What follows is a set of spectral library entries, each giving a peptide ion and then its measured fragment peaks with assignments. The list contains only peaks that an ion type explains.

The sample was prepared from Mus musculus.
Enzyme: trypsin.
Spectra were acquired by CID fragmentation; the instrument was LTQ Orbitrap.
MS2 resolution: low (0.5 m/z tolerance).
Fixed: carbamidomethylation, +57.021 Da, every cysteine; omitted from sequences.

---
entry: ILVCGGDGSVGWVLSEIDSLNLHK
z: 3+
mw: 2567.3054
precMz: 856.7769
data:
  - [711.52, 54, "y6"]
  - [715.48, 47, "b7"]
  - [716.48, 22, "b7 M+1"]
  - [781.76, 999, "y22³⁺"]
  - [826.31, 57, "y7"]
  - [899.10, 52, "y16²⁺"]
  - [927.95, 142, "y17²⁺"]
  - [985.11, 25, "y18²⁺"]
  - [1042.48, 788, "y20²⁺"]
  - [1113.90, 179, "y21-NH3²⁺"]
  - [1122.42, 929, "y21²⁺"]
  - [1171.90, 568, "y22²⁺"]
  - [1228.12, 25, "y23²⁺"]
  - [1268.69, 41, "y11"]
Match confidence: very strong

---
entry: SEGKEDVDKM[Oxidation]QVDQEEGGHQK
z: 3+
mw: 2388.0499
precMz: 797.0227
data:
  - [526.32, 221, "y5"]
  - [632.36, 150, "b11²⁺"]
  - [646.36, 210, "b6"]
  - [655.39, 227, "y6"]
  - [701.54, 196, "y12²⁺"]
  - [725.25, 999, "y19³⁺"]
  - [739.61, 916, "b13²⁺"]
  - [765.60, 801, "y13²⁺"]
  - [860.45, 336, "b8"]
  - [861.54, 211, "b8 M+1"]
  - [912.44, 318, "y8"]
  - [930.22, 309, "y16²⁺"]
  - [1027.47, 574, "y9"]
  - [1028.52, 371, "y9 M+1"]
  - [1058.12, 476, "b19²⁺"]
  - [1126.56, 197, "y10"]
Match confidence: very strong

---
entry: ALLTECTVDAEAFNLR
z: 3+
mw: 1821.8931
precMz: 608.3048
data:
  - [402.40, 218, "y3"]
  - [435.80, 171, "b8-H2O²⁺"]
  - [444.70, 226, "b8²⁺"]
  - [493.47, 440, "b9-H2O²⁺"]
  - [518.14, 361, "y9²⁺"]
  - [537.64, 406, "b10²⁺"]
  - [549.37, 999, "y4"]
  - [550.35, 352, "y4 M+1"]
  - [620.48, 541, "y5"]
  - [628.94, 202, "b12-H2O²⁺"]
  - [637.89, 483, "b12²⁺"]
  - [688.45, 235, "b6"]
  - [749.42, 400, "y6"]
  - [820.09, 329, "y14²⁺"]
  - [888.56, 251, "b8"]
  - [935.51, 302, "y8"]
  - [1274.77, 193, "b12"]
Match confidence: very strong